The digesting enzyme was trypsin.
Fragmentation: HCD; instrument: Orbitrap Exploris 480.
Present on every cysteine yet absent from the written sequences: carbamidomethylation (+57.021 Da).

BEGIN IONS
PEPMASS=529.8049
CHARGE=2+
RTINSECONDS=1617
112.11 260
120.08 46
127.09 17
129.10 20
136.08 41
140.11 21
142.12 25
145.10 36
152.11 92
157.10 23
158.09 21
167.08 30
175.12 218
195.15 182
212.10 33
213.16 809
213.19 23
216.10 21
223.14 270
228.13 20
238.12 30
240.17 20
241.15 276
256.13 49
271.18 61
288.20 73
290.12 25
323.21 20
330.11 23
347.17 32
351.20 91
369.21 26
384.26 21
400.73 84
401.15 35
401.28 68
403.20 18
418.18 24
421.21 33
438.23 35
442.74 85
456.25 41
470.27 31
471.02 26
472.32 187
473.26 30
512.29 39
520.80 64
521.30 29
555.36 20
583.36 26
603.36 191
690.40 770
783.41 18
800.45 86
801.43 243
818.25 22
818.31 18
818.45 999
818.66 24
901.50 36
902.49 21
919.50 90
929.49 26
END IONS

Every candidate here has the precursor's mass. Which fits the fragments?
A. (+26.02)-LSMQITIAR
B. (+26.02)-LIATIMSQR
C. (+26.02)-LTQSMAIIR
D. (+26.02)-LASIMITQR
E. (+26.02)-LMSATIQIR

(+26.02)-LTQSMAIIR, candidate C.

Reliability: 0.85
Peak identities:
y1	175.12
y2	288.20
y3	401.28
y4	472.32
y5	603.36
y6	690.40
y7	818.45
y8	919.50
b1	140.11
b2	241.15
b3	369.21
b4	456.25
y1-17	158.09
y2-17	271.18
y3-17	384.26
y7-18	800.45
y7-17	801.43
y7-18^2	400.73
b2-18	223.14
b3-18	351.20
b4-18	438.23
a1	112.11
a2	213.16
precursor-18^2	520.80
QS internal	216.10
SMA internal	290.12
SMAI internal	403.20
QSMA internal	418.18